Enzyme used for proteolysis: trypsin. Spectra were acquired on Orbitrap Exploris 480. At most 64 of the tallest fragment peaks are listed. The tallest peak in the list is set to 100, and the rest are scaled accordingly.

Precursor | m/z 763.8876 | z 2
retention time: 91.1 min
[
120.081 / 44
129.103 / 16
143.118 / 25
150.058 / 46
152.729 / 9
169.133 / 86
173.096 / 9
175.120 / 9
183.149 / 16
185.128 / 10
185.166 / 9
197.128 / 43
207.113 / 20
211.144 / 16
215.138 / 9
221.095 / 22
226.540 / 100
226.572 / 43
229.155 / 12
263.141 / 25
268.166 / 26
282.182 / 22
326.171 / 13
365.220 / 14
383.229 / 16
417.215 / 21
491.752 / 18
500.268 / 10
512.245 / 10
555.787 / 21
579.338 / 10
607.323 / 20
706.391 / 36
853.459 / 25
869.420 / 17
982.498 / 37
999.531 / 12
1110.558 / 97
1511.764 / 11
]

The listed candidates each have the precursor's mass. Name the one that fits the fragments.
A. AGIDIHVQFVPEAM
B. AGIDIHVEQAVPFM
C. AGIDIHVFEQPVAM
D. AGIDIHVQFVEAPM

Chosen: C (AGIDIHVFEQPVAM).

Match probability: 0.99
Fragment assignments: 1110.558 = b(10), 150.058 = y(1), 120.081 = immonium F, 982.498 = b(9), 706.391 = b(7), 268.166 = internal-PVA, 853.459 = b(8), 221.095 = y(2), 417.215 = y(4), 555.787 = b(10)(2+), 607.323 = b(6), 491.752 = b(9)(2+)